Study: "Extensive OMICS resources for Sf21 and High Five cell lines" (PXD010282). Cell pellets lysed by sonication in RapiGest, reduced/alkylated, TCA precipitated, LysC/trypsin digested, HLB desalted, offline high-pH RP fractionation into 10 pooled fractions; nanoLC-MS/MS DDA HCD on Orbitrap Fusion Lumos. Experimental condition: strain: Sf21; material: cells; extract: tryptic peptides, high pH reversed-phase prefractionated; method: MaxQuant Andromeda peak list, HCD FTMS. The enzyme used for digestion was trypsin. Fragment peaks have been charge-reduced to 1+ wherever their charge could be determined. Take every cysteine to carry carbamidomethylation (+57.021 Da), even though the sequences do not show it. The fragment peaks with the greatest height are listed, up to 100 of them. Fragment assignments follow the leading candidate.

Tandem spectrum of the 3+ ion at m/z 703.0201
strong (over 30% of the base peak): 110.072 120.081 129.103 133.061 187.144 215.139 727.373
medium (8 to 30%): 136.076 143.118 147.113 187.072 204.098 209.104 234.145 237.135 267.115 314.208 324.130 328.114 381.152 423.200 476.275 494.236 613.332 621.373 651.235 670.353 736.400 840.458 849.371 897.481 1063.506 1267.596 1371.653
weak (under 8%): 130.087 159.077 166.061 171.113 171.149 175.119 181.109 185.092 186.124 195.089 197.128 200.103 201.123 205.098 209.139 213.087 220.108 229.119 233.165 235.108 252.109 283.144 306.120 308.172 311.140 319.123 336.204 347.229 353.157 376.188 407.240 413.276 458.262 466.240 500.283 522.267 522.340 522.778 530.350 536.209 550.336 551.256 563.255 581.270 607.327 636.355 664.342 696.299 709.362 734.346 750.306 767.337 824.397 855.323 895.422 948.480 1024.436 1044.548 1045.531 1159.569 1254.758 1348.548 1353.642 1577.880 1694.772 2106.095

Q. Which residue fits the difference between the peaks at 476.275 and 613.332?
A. The two peaks differ by 137.057; this matches histidine (H), residue mass 137.059.

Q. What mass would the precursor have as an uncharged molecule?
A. It comes to 2106.038 Da, via (m/z − 1.00728) × 3.

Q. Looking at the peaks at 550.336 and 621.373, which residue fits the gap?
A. Measured gap 71.037 versus residue mass 71.037: a match to alanine (A).

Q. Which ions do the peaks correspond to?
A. y1+ +K = 147.113, y2+ +S = 234.145, y3+ +L = 347.229, y4+ +E = 476.275, y5+ +H = 613.332, y6+ +G = 670.353, y7+ +G = 727.373, y8+ +L = 840.458, y9+ +G = 897.481, y10+ +F = 1044.548, y10++ = 522.778, y11+ +D = 1159.569, y13+ +PD = 1371.653, y16+ +HAD = 1694.772, b2+ +TL = 215.139, b3+ +V = 314.208, b4+ +V = 413.276, b5+ +H = 550.336, b6+ +A = 621.373, b7+ +D = 736.400, b9+ +PD = 948.480, b10+ +D = 1063.506, b12+ +FG = 1267.596, y1-H2O+ = 129.103, y1-NH3+ = 130.087, y4-H2O+ = 458.262, y7-H2O+ = 709.362, y13-H2O+ = 1353.642, b2-H2O+ = 197.128, a2+ = 187.144, a5+ = 522.340, internal GL-CO = 143.118, internal AD-CO = 159.077, internal GL = 171.113, internal HA-CO = 181.109, internal DP-CO = 185.092, internal AD = 187.072, internal GH = 195.089, internal LS = 201.123, internal FG = 205.098, internal HA = 209.104, internal VH-CO = 209.139, internal DP = 213.087, internal VH = 237.135, internal GGH = 252.109, internal VHA = 308.172, internal HAD = 324.130, internal DPD = 328.114, internal VVH = 336.204, internal GGHE = 381.152, internal VVHA = 407.240, internal VHAD = 423.200, immonium H = 110.072, immonium F = 120.081

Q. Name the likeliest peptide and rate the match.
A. TLVVHADPDDFGLGGHELSK, very strong

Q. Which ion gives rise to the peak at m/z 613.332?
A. The ion at m/z 613.332 is y5+, corresponding to the last 5 residues (HELSK), charge 1+.